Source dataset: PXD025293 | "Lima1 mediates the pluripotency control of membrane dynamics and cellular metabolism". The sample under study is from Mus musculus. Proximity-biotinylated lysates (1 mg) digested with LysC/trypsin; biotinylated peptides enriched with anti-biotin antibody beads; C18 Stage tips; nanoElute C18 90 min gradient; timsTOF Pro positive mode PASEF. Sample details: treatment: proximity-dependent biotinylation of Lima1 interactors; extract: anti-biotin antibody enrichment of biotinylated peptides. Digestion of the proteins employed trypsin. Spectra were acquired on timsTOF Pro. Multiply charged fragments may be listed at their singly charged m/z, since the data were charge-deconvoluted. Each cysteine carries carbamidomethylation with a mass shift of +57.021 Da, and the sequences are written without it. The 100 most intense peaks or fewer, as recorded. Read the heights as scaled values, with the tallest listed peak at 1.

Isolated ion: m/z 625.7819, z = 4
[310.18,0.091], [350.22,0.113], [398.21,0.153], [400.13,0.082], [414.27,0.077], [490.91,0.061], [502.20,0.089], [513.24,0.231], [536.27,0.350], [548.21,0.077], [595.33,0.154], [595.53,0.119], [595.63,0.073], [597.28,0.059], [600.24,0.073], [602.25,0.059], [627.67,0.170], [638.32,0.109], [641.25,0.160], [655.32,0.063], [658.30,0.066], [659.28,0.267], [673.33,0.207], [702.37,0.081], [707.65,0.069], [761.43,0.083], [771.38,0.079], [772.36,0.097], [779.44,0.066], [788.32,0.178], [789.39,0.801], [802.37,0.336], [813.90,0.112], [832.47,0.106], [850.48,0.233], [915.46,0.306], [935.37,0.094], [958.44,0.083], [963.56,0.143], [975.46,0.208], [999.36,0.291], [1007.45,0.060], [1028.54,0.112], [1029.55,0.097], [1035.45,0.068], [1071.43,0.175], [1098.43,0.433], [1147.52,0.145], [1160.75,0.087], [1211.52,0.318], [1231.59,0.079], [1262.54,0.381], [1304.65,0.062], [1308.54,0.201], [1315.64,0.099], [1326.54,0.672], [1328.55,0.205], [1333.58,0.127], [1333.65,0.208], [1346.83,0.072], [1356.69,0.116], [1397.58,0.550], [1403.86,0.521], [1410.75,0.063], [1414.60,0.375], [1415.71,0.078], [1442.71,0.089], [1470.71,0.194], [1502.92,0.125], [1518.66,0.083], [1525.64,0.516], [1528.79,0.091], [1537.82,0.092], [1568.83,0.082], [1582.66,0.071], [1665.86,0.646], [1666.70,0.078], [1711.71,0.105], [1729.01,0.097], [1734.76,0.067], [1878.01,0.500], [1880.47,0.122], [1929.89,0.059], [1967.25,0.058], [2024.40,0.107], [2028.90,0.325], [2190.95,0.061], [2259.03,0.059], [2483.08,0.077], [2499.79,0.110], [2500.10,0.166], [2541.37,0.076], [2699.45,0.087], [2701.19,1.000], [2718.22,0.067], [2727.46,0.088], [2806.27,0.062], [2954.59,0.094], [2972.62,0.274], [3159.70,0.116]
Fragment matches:
m/z 398.21: y3 +NHK
m/z 513.24: y4 +D
m/z 789.39: y6 +LY
m/z 975.46: y7 +W
m/z 400.13: b3 +DHM(ox)
m/z 600.24: b5 +VT
m/z 999.36: b8 +M(ox)HD
m/z 1098.43: b9 +V
m/z 1211.52: b10 +L
m/z 1326.54: b11 +D
m/z 1397.58: b12 +A
m/z 1525.64: b13 +Q
m/z 1711.71: b14 +W
m/z 658.30: y5-18
m/z 659.28: y5-17
m/z 771.38: y6-18
m/z 772.36: y6-17
m/z 958.44: y7-17
m/z 935.37: b8-64
m/z 1147.52: b10-64
m/z 1262.54: b11-64
m/z 1308.54: b11-18
m/z 1333.58: b12-64
m/z 2500.10: precursor
Assignment: DHM(ox)VTM(ox)HDVLDAQWLYDNHK
Confidence: 0.99
Alternatives: none
PTMs: oxidation on M3 and oxidation on M6
Molecular formula: C108H158N30O35S2
Calculated mass: 2499.0947 Da
Error: +1.5 ppm
Matched intensity: 35%
Backbone bonds with an ion: 11 of 19
Protein match: H/ACA ribonucleoprotein complex subunit DKC1 (Dkc1, Q9ESX5)
Residues: 258-277
Observed mass: 2499.098 Da
Stretches of unproven order: D1-M3, V4-T5, M6-D8, L15-Y16, N18-K20